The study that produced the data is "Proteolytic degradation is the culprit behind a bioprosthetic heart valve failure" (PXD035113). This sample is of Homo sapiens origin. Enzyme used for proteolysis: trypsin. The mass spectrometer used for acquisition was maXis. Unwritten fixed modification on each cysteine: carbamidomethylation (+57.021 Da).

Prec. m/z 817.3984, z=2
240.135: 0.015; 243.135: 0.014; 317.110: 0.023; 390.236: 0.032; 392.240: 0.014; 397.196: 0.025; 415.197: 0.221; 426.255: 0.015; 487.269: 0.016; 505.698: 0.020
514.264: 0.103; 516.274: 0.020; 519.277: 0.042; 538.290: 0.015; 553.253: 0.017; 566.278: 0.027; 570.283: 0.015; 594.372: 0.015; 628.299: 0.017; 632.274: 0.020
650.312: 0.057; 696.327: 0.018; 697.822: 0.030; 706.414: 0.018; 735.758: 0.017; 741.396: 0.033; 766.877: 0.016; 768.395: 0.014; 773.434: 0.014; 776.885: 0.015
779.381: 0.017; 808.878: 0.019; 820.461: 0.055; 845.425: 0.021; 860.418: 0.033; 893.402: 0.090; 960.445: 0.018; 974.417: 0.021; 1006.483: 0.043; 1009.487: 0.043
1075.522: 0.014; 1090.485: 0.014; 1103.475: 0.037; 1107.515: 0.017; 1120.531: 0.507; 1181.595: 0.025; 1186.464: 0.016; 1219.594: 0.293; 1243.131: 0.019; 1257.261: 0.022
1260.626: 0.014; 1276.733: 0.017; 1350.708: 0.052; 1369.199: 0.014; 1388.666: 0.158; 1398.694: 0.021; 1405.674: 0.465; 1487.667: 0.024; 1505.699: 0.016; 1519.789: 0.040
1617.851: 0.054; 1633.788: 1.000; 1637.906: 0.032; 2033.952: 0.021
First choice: DLWVNIDQMEKDK, very strong, 99%
Modified residues: none
Calculated monoisotopic mass: 1632.7818 Da
Precursor error: +0.3 ppm
Bonds covered: 9 of 12
Matched peaks:
240.135: 0.015 [?]; 243.135: 0.014 [?]; 317.110: 0.023 [?]; 390.236: 0.032 [y3]; 392.240: 0.014 [?]; 397.196: 0.025 [?]; 415.197: 0.221 [b3]; 426.255: 0.015 [?]; 487.269: 0.016 [?]; 505.698: 0.020 [?]
514.264: 0.103 [b4]; 516.274: 0.020 [?]; 519.277: 0.042 [y4]; 538.290: 0.015 [?]; 553.253: 0.017 [?]; 566.278: 0.027 [?]; 570.283: 0.015 [?]; 594.372: 0.015 [?]; 628.299: 0.017 [b5]; 632.274: 0.020 [?]
650.312: 0.057 [y5]; 696.327: 0.018 [?]; 697.822: 0.030 [?]; 706.414: 0.018 [?]; 735.758: 0.017 [?]; 741.396: 0.033 [b6]; 766.877: 0.016 [?]; 768.395: 0.014 [?]; 773.434: 0.014 [?]; 776.885: 0.015 [?]
779.381: 0.017 [?]; 808.878: 0.019 [p-17^2]; 820.461: 0.055 [?]; 845.425: 0.021 [?]; 860.418: 0.033 [?]; 893.402: 0.090 [y7]; 960.445: 0.018 [?]; 974.417: 0.021 [?]; 1006.483: 0.043 [y8]; 1009.487: 0.043 [?]
1075.522: 0.014 [?]; 1090.485: 0.014 [?]; 1103.475: 0.037 [?]; 1107.515: 0.017 [?]; 1120.531: 0.507 [y9]; 1181.595: 0.025 [?]; 1186.464: 0.016 [?]; 1219.594: 0.293 [y10]; 1243.131: 0.019 [?]; 1257.261: 0.022 [?]
1260.626: 0.014 [?]; 1276.733: 0.017 [?]; 1350.708: 0.052 [?]; 1369.199: 0.014 [?]; 1388.666: 0.158 [y11-17]; 1398.694: 0.021 [?]; 1405.674: 0.465 [y11]; 1487.667: 0.024 [b12]; 1505.699: 0.016 [?]; 1519.789: 0.040 [?]
1617.851: 0.054 [?]; 1633.788: 1.000 [p]; 1637.906: 0.032 [?]; 2033.952: 0.021 [?]